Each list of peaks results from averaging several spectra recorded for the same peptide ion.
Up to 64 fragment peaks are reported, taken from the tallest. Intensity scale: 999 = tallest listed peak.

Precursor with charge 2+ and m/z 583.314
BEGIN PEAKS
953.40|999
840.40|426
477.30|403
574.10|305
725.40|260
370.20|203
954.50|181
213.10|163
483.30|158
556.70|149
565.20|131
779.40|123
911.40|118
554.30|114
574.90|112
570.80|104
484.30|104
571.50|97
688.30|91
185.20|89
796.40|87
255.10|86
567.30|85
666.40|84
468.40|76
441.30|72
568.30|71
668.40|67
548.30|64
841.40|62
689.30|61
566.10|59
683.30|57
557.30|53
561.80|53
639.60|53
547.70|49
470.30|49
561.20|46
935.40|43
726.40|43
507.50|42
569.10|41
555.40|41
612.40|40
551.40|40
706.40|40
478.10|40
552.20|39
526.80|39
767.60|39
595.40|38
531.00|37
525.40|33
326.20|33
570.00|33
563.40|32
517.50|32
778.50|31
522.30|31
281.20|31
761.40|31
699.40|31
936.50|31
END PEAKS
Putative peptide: LVIDGNAIDVH - almost certain, 99%
Explained intensity: 68%
Protein: Glyceraldehyde-3-phosphate dehydrogenase 1 (tdh1, P78958)
Residues: 67-77
Taxon: Schizosaccharomyces pombe
Order taken from the database: V10-H11
Fragment ions: 185.20 a2 | 213.10 b2 | 255.10 y2 | 326.20 b3 | 370.20 y3 | 441.30 b4 | 470.30 a5 | 477.30 y9^2 | 483.30 y4 | 526.80 y10^2 | 554.30 y5 | 555.40 y5 13C | 574.10 precursor-H2O^2 | 612.40 b6 | 666.40 b7-NH3 | 668.40 y6 | 683.30 b7 | 725.40 y7 | 726.40 y7 13C | 778.50 b8-H2O | 779.40 b8-NH3 | 796.40 b8 | 840.40 y8 | 841.40 y8 13C | 911.40 b9 | 935.40 y9-H2O | 953.40 y9 | 954.50 y9 13C

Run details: Species sampled: Schizosaccharomyces pombe. The fragments were produced by CID. Expect fragment mass errors of up to 0.5 m/z.